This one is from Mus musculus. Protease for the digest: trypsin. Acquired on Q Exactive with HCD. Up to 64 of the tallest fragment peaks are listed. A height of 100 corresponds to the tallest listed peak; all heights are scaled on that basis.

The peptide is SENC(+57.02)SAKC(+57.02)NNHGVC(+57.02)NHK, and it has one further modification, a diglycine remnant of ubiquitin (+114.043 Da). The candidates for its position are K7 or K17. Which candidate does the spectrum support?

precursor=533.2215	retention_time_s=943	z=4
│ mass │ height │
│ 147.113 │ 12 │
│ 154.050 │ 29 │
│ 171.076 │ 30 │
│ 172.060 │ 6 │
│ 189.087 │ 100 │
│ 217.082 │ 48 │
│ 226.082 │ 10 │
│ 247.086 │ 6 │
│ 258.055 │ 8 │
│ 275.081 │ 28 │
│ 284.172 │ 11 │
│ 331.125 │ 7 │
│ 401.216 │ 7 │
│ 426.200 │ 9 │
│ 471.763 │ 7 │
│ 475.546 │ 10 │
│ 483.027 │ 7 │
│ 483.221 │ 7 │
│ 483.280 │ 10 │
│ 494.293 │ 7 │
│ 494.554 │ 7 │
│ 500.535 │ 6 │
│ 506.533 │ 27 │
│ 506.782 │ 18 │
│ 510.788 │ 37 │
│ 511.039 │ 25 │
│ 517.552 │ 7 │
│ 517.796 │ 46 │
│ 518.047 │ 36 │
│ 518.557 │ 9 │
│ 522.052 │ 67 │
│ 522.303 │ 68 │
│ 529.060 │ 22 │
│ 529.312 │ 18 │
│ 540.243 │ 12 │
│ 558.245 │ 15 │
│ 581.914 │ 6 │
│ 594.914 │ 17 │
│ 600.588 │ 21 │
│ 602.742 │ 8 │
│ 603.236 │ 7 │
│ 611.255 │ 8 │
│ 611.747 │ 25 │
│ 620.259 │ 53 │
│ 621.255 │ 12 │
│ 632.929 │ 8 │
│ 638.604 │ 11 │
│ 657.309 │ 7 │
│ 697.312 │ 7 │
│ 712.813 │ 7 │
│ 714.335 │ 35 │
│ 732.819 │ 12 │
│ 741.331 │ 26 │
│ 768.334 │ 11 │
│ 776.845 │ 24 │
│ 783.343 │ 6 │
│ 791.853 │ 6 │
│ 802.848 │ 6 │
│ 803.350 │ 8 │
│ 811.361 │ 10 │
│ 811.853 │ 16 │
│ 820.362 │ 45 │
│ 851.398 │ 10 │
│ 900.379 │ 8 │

The site is K7, and the peptide is written SENC(+57.02)SAK(+114.04)C(+57.02)NNHGVC(+57.02)NHK. The site that agrees with y4 at 558.245, y10^2+ at 620.259 and y6 at 714.335 is K7 and not K17.

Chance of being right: 0.99
Assigned peaks:
mz,ion
147.113,y1
284.172,y2
558.245,y4
657.309,y5
714.335,y6
851.398,y7
426.200,y7^2+
483.221,y8^2+
540.243,y9^2+
620.259,y10^2+
741.331,y11^2+
494.554,y11^3+
776.845,y12^2+
820.362,y13^2+
900.379,y14^2+
600.588,y14^3+
638.604,y15^3+
217.082,b2
331.125,b3
697.312,y6-NH3
611.747,y10-NH3^2+
732.819,y11-NH3^2+
768.334,y12-NH3^2+
811.361,y13-H2O^2+
811.853,y13-NH3^2+
189.087,a2
247.086,int(NC(+57.02)-CO)
275.081,int(NC(+57.02))
401.216,int(SAK(+114.04))